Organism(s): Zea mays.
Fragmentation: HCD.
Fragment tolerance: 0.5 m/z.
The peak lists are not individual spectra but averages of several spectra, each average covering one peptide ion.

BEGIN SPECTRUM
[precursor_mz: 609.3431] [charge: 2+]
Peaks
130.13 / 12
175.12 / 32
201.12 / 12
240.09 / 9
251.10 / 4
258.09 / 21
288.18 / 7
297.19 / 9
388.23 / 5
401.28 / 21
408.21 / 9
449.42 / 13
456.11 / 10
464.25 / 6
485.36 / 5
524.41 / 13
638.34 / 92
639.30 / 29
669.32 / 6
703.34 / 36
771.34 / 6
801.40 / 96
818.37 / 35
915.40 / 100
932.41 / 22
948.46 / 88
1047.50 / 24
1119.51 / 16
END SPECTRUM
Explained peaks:
| m/z | ion |
|---|---|
| 175.12 | y1 |
| 288.18 | y2 |
| 401.28 | y7 2+ |
| 408.21 | y3-NH3 |
| 524.41 | y4 or y9 2+ |
| 638.34 | y6 |
| 639.30 | y6 13C |
| 801.40 | y7 |
| 948.46 | y8 |
| 1047.50 | y9 |
Candidate: VAVFYGGVHIR, very high
Modified residues: none
Formula: C58H88N16O13
Backbone bonds with an ion: 6 of 10
Order taken from the database: V1-A2, G6-H9